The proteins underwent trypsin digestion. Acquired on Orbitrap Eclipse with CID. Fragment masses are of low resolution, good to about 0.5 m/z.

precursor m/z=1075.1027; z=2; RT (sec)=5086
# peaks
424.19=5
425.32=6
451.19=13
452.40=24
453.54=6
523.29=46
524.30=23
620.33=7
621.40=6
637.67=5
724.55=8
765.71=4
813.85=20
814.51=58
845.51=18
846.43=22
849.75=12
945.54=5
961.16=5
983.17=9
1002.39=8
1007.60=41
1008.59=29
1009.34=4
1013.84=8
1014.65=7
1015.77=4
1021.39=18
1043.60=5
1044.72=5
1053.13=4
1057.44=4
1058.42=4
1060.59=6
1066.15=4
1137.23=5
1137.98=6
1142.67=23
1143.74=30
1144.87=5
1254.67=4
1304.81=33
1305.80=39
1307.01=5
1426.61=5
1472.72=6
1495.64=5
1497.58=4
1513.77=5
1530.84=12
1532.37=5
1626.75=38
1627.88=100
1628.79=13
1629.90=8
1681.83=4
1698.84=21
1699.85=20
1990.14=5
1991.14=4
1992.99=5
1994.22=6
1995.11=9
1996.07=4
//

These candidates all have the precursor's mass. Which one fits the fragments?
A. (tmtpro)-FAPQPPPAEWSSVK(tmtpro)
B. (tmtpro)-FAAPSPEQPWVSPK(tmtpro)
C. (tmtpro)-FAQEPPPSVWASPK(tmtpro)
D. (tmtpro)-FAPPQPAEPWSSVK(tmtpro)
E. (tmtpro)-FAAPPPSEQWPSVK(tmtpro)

Best fit: D
In terms of matched b and y ions, the counts are 13 for A, 8 for B, 7 for C, 16 for D and 8 for E.

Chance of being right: 0.99
Annotation:
- b2, 523.29
- y6, 1007.60
- y12, 1626.75
- y9, 1304.81
- y6 M+1, 1008.59
- b1, 452.40
- b8, 1142.67
- b13, 1698.84
- y12²⁺, 813.85
- b13 M+1, 1699.85
- b5, 845.51
- y1, 451.19
- y13²⁺, 849.75
- y4, 724.55
- b7, 1013.84
- b1 M+1, 453.54
- a1, 424.19
- b11-NH3, 1495.64
- y3, 637.67
- b13-NH3, 1681.83
- precursor-H2O²⁺, 1066.15
- y11²⁺, 765.71